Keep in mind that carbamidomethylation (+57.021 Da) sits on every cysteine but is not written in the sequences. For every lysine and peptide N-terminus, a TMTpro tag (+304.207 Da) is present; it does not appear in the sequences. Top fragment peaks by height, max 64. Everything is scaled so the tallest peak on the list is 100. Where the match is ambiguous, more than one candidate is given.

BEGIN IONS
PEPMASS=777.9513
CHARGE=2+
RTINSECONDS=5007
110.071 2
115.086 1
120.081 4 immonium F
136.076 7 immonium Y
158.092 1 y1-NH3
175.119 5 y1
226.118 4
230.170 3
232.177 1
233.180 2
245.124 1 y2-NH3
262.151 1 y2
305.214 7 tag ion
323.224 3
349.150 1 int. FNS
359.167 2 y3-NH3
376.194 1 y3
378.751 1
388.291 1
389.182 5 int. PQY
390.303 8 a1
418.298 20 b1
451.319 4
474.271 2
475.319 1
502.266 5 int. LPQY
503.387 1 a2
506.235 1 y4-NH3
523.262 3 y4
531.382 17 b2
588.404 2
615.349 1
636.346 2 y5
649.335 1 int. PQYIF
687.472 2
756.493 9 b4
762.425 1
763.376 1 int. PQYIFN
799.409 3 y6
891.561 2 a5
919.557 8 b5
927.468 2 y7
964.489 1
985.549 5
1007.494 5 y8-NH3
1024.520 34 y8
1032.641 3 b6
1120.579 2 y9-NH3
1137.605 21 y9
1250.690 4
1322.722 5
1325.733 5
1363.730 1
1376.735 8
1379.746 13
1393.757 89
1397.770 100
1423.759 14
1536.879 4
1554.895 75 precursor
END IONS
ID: ILPQYIFNSR - near certain
Mods: only the fixed ones; Formula: C67[13C]7H116N16[15N]2O18; Calculated mass: 1553.8891 Da; Mass error: -0.6 ppm; Intensity explained: 48%; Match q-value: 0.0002; Order taken from the database: none

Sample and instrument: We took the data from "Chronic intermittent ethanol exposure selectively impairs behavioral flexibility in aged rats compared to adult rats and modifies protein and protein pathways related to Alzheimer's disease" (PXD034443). The sample comes from Rattus norvegicus. Sample details: material: hippocampus; time: aged (70 weeks old at start); tmt mix: ethanol gavage and water gavage rats; fraction: 23. The peptides result from digestion with trypsin. Acquisition was done on Q Exactive HF.